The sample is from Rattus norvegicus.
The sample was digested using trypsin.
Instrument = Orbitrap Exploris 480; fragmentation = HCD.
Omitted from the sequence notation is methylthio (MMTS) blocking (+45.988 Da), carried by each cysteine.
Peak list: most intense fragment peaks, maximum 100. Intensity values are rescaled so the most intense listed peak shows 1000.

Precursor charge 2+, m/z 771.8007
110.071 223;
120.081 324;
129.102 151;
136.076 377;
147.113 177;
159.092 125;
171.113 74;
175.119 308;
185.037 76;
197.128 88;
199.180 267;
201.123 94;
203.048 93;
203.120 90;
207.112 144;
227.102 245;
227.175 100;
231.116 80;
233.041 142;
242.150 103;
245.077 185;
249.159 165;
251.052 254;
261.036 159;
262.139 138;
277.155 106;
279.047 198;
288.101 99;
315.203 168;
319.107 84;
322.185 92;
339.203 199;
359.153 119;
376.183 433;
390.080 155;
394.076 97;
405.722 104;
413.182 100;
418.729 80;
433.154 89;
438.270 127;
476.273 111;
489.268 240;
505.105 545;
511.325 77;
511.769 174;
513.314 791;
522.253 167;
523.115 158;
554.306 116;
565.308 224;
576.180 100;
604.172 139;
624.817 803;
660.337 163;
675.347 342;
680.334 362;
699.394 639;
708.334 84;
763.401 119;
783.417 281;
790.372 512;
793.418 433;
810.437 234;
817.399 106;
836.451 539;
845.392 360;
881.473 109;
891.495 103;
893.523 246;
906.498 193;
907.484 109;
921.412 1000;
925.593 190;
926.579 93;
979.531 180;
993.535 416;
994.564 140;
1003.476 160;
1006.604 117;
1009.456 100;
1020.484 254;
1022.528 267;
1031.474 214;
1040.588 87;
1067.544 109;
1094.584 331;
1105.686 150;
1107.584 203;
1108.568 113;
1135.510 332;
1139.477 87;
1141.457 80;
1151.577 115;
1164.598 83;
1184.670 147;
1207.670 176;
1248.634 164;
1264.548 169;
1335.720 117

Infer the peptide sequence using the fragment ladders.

Precursor record: m/z 771.8007 | charge 2+ | neutral mass 1541.587 Da.

y series read C-terminus first; origin at water plus a proton (19.018):
y1 147.113: +128.095 = K
y2 262.139: +115.026 = D
y3 376.183: +114.044 = N
y4 489.268: +113.085 = L/I
y5 675.347: +186.079 = W
y6 790.372: +115.025 = D
y7 921.412: +131.040 = M
y8 1020.484: +99.072 = V
y9 1135.510: +115.026 = D
y10 1264.548: +129.038 = E
What is left from the last y ion to MH+: 278.05 = a gap (could be C(+45.99) + E, in either order)

b ladder as read from the N-terminus, with a proton (1.007) as the base:
b2 279.047: +278.040 = a gap (could be C(+45.99) + E, in either order)
b4 523.115: +244.068 = a gap (could be D + E, in either order)

These singly charged ions give only part of the sequence: <gap 278.040>EDVMDWLNDK. Read L as L or I.

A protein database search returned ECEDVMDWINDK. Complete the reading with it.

Gap 278.040 -> EC[Methylthio] (278.039)
The whole peptide comes to 1541.584 Da, against 1541.587 measured.

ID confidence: 99%
Peak annotations: 147.113 (y1), 262.139 (y2), 376.183 (y3), 489.268 (y4), 675.347 (y5), 790.372 (y6), 921.412 (y7), 1020.484 (y8), 1135.510 (y9), 1264.548 (y10), 279.047 (b2), 523.115 (b4), 129.102 (y1-H2O), 359.153 (y3-NH3), 261.036 (b2-H2O), 390.080 (b3-H2O), 505.105 (b4-H2O), 604.172 (b5-H2O), 251.052 (a2), 394.076 (internal CED), 433.154 (internal MDW), 159.092 (Imm-W)